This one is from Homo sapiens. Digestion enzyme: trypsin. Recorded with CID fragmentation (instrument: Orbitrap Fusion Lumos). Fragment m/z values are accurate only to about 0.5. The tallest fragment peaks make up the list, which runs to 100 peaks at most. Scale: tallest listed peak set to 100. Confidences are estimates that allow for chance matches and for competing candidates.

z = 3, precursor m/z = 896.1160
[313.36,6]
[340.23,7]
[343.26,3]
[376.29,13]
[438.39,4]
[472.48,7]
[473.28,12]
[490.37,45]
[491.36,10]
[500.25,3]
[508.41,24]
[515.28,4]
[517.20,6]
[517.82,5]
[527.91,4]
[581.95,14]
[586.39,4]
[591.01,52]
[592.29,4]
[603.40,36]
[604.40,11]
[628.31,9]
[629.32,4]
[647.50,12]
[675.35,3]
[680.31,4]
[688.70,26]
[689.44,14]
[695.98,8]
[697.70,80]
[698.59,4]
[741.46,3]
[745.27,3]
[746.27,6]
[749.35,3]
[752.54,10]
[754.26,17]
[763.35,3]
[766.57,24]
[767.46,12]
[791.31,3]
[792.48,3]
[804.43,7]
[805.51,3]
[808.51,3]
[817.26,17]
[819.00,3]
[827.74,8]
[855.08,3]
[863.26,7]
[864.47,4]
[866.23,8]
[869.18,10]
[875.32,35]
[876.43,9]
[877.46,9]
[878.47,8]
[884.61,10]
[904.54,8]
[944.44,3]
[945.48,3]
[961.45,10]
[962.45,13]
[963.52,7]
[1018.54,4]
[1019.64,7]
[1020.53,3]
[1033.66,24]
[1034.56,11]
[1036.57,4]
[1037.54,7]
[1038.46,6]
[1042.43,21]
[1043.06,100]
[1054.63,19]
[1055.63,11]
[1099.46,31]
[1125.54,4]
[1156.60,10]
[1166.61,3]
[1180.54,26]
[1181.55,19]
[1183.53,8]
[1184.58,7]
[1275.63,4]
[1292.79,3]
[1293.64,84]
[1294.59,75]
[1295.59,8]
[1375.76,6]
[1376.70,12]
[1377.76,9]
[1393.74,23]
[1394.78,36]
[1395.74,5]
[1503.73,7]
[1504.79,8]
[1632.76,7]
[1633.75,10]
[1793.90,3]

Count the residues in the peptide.
Peptide length = 19 residues.

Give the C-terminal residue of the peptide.
Lysine, K.

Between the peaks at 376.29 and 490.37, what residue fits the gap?
The step is 114.08; asparagine (N) has residue mass 114.04 and matches it.

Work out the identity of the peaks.
376.29 -> y1 | 473.28 -> y2-NH3 | 490.37 -> y2 | 491.36 -> y2 isotope | 515.28 -> b3 | 527.91 -> y6++ | 581.95 -> b9-H2O++ | 586.39 -> y3-NH3 | 591.01 -> b9++ | 592.29 -> y7++ | 603.40 -> y3 | 604.40 -> y3 isotope | 647.50 -> b10++ | 675.35 -> b4 | 695.98 -> b11++ | 697.70 -> y9++ | 752.54 -> b12++ | 754.26 -> y10++ | 766.57 -> y4 | 767.46 -> y4 isotope | 804.43 -> b5 | 805.51 -> b5 isotope | 817.26 -> b13++ | 875.32 -> b6 | 876.43 -> b6 isotope | 944.44 -> b7-H2O | 962.45 -> b7 | 963.52 -> b7 isotope | 1033.66 -> b16-H2O++ or b8 | 1036.57 -> y6-H2O | 1037.54 -> y6-NH3 | 1042.43 -> b16++ | 1054.63 -> y6 | 1055.63 -> y6 isotope | 1099.46 -> b17++ | 1166.61 -> y7-NH3 | 1180.54 -> b9 | 1181.55 -> b9 isotope | 1183.53 -> y7 | 1184.58 -> y7 isotope | 1275.63 -> b10-H2O | 1293.64 -> b10 | 1294.59 -> b10 isotope | 1375.76 -> y9-H2O | 1376.70 -> y9-NH3 | 1377.76 -> y9-NH3 isotope | 1393.74 -> y9 | 1503.73 -> b12 | 1504.79 -> b12 isotope | 1632.76 -> b13 | 1793.90 -> y13-H2O

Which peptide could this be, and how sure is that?
(tmt)-VGEC(cam)EASAM(ox)LPLEC(cam)QYLNK(tmt)
Conf.: 0.99